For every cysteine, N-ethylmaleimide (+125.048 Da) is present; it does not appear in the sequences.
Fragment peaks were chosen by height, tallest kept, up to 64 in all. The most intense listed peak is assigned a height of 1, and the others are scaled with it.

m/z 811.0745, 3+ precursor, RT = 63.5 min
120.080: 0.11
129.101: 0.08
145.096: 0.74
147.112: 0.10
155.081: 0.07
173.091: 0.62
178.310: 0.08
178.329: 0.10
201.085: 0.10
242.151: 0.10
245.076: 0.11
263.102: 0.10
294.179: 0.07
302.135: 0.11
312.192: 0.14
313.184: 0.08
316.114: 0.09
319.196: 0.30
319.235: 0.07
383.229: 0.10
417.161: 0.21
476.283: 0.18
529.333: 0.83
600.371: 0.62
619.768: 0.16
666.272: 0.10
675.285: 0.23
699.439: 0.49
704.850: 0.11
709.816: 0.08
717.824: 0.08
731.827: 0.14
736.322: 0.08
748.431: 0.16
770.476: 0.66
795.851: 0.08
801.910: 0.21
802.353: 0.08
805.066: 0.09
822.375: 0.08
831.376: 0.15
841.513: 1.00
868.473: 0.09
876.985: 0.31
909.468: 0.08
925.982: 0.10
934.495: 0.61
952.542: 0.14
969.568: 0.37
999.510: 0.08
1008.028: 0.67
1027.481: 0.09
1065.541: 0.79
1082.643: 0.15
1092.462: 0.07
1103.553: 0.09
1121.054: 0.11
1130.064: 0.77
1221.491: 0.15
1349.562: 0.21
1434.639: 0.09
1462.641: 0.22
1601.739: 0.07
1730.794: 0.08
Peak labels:
- y1 +K, 147.11
- y3 +TA, 319.20
- y5 +PI, 529.33
- y6 +A, 600.37
- y7 +V, 699.44
- y8 +A, 770.48
- y9 +A, 841.51
- y10 +Q, 969.57
- y11 +L, 1082.64
- y14^2 +REQ, 748.43
- y16^2 +EQ, 876.99
- y17^2 +D, 934.50
- y18^2 +F, 1008.03
- y19^2 +D, 1065.54
- y20^2 +E, 1130.06
- b2 +TA, 173.09
- b3 +E, 302.14
- b4 +D, 417.16
- b9, 1092.46
- b10 +E, 1221.49
- b11 +Q, 1349.56
- b11^2, 675.29
- b12 +L, 1462.64
- b12^2, 731.83
- b13^2 +Q, 795.85
- b14^2 +A, 831.38
- y1-H2O, 129.10
- y10-NH3, 952.54
- y10-H2O^2, 476.28
- y16-NH3^2, 868.47
- y17-NH3^2, 925.98
- y18-NH3^2, 999.51
- y20-H2O^2, 1121.05
- b2-H2O, 155.08
- b11-H2O^2, 666.27
- b14-H2O^2, 822.38
- a2, 145.10
- a12, 1434.64
- prec-H2O^3, 805.07
- internal AE, 201.09
- internal QL, 242.15
- internal ED, 245.08
- internal DF, 263.10
- internal PIT-H2O, 294.18
- internal PIT, 312.19
- internal LQA, 313.18
- internal AED, 316.11
- internal APIT, 383.23
- imm F, 120.08
Possible peptides:
  TAEDFDEQREQLQAAVAPITAK (prob. 99%)
Mass error: -0.4 ppm
Intensity explained: 90%
Backbone bonds with an ion: 17 of 21
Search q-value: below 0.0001
Precursor neutral mass: 2430.202 Da
Cleavage: one end was not made by the enzyme
Residues the ladder does not order: T1-A2, E7-Q8, P18-I19, T20-A21

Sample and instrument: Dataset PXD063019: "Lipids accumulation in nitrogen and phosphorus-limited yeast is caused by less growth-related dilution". The study's record names Yarrowia lipolytica and Rhodotorula toruloides. Sample conditions: strain: IFO0880; material: cells; method: label-free data-dependent acquisition, Orbitrap Fusion Lumos. Protease for the digest: trypsin. Fragmentation method: HCD.